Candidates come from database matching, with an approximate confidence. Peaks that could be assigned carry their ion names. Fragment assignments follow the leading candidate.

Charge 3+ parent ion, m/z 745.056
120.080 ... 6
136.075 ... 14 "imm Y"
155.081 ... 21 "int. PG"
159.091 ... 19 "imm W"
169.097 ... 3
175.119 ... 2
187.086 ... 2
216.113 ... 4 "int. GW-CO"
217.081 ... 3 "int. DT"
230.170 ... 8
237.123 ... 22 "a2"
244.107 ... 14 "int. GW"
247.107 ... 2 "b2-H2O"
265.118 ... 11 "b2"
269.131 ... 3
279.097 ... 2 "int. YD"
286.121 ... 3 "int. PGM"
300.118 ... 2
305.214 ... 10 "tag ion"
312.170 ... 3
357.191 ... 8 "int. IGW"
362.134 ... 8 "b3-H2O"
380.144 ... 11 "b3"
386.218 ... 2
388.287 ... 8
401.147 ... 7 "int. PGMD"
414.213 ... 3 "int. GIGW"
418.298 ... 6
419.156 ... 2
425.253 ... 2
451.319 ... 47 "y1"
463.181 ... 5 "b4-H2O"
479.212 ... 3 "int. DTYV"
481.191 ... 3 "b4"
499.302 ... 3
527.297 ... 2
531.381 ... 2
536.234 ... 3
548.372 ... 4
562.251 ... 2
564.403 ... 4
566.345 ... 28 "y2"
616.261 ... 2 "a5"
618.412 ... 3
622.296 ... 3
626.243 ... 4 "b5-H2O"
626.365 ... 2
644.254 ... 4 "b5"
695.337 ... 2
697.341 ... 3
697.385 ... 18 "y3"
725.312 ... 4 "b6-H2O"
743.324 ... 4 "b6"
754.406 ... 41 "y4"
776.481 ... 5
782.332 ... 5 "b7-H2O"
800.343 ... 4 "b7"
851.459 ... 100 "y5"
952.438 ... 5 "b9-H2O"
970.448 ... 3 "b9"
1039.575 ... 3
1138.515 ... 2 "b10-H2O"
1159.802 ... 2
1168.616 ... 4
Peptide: TYDTYVGIGWLIPGMDK[TMTpro], confident
Mods: a TMTpro tag on K17 | Chemical formula: C98[13C]7H158N20[15N]2O29S | Bonds covered: 12 of 16 | Protein: Peptidyl-prolyl cis-trans isomerase FKBP9 (Fkbp9, Q9Z247) | Residues: 192-208 | Species: Mus musculus | Precursor neutral mass: 2232.146 Da

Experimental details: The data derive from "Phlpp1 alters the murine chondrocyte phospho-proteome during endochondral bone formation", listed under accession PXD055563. The sample under study is from Mus musculus. Conditions of this sample: material: chondrocytes; extract: total protein (unenriched); fraction: 11. The protease used was trypsin. Recorded on Orbitrap Fusion Lumos.